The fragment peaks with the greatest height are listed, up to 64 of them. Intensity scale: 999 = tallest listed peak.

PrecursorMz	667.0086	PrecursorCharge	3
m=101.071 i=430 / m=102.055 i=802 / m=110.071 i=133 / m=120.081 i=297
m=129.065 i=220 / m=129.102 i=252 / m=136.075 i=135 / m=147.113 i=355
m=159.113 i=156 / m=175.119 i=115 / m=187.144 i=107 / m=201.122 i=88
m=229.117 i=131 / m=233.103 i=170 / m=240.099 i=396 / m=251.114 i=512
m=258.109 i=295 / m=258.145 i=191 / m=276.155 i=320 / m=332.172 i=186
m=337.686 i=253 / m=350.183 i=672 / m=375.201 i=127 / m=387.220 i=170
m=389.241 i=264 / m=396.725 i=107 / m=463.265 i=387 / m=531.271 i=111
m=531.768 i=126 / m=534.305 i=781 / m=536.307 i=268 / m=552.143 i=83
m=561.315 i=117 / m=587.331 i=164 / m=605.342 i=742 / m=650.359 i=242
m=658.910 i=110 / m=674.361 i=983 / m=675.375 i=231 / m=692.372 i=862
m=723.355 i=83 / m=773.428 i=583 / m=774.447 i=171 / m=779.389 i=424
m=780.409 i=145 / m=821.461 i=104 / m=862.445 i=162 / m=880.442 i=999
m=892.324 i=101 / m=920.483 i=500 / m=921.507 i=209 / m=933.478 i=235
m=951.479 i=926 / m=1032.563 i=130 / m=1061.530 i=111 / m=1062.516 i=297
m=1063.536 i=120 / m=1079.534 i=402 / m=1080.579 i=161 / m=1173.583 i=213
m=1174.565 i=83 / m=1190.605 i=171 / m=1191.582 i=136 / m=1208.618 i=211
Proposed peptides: {"(ac)-AHVLAASVEQATENFLEK": "high"}
Elemental formula: C88H139N23O30
Calculated mass: 1998.0058 Da
Precursor error: -0.9 ppm
Explained intensity: 82%
Protein's organism: Homo sapiens
Measured neutral mass: 1998.004 Da
Order taken from the database: A1-H2, V8-E9
Matched peaks:
- 147.11: y1
- 276.16: y2
- 389.24: y3
- 536.31: y4
- 650.36: y5
- 779.39: y6
- 880.44: y7
- 951.48: y8
- 1079.53: y9
- 251.11: b2
- 350.18: b3
- 463.27: b4
- 534.31: b5
- 605.34: b6
- 692.37: b7
- 920.48: b9
- 862.45: b16^2
- 129.10: y1-H2O
- 258.15: y2-H2O
- 933.48: y8-H2O
- 1061.53: y9-H2O
- 1062.52: y9-NH3
- 531.27: y9-H2O^2
- 233.10: b2-H2O
- 332.17: b3-H2O
- 587.33: b6-H2O
- 674.36: b7-H2O
- 337.69: b7-H2O^2
- 773.43: b8-H2O
- 387.22: b8-H2O^2
- 723.36: b14-H2O^2
- 201.12: int VE-CO
- 229.12: int VE
- 240.10: int EQ-H2O
- 258.11: int EQ
- 375.20: int NFL
- 101.07: Imm-Q
- 102.06: Imm-E
- 110.07: Imm-H
- 120.08: Imm-F
- 531.77: y9-H2O^2 M+1

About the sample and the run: Biological source: Homo sapiens. Proteolytic enzyme: trypsin. Fragmentation was carried out by HCD.